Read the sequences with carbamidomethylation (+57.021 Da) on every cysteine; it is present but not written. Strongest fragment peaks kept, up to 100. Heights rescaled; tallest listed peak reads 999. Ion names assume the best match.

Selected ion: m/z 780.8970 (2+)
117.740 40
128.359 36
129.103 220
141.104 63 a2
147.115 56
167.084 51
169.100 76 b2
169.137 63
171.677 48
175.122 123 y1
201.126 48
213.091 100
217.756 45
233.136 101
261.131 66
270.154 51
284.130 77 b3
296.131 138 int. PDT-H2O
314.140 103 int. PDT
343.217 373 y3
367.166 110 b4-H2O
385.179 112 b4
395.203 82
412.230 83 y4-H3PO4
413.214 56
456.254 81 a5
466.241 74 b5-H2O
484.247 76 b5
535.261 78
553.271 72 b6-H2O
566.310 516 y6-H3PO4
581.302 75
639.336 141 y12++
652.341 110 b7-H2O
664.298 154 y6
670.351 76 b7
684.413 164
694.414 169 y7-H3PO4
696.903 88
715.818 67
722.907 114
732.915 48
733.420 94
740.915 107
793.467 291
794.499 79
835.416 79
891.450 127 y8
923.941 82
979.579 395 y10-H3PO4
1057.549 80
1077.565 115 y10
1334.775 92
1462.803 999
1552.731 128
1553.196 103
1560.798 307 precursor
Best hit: APDTVSVVKPGS(ph)PAR - confident, 99%
Molecular formula: C64H110N19O24P
Share of listed intensity explained: 49%
Bonds covered: 8 of 14
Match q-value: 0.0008
Source protein: RNA exonuclease 1 homolog (Rexo1, Q7TT28)
Residues: 342-356
Protein's organism: Mus musculus

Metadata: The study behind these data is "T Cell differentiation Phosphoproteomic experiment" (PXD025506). The biological material was derived from Mus musculus. The sample: strain: D10.G4.1 T cell line; material: CD4+ T cells; time: 10 min; medium: RPMI 1640 with 10% fetal bovine serum and IL-2; extract: Fe-NTA phosphopeptide enrichment of tryptic digest. Cleaved with trypsin. Acquired on Q Exactive HF.